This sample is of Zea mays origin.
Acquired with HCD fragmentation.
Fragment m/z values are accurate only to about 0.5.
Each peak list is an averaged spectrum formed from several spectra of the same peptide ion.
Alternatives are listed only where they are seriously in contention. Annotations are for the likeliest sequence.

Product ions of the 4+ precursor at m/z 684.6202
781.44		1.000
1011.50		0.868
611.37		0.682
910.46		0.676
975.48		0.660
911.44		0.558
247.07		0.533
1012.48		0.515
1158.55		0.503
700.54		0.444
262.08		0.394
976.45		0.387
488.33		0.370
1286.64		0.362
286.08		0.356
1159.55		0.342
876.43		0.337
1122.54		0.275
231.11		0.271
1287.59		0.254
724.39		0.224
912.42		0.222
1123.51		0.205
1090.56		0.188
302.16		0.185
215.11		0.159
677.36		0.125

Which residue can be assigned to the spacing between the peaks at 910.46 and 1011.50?
A difference of 101.04 is observed; it matches threonine (T), residue mass 101.05.

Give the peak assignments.
y7 at 781.44; y9 at 1011.50; y5 at 611.37; y8 at 910.46; b9 at 975.48; b2 at 247.07; y9 isotope at 1012.48; y10 at 1158.55; y13^2+ at 700.54; y2 at 262.08; b9 isotope at 976.45; b9^2+ at 488.33; y12 at 1286.64; y10 isotope at 1159.55; b8 at 876.43; b10 at 1122.54; y12 isotope at 1287.59; y6 at 724.39; b10 isotope at 1123.51

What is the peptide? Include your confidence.
1. VM(ox)SIKPFGVFVDIGAFTEGLVHISR (0.99)

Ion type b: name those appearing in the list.
b2, b8, b9 and b10.

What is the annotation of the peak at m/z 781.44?
m/z 781.44 is y7: the last 7 residues (GLVHISR), charge 1+.

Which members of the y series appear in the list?
y2, y5, y6, y7, y8, y9, y10, y12 and y13.

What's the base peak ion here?
Identity of m/z 781.44: y7 - the last 7 residues (GLVHISR), charge 1+.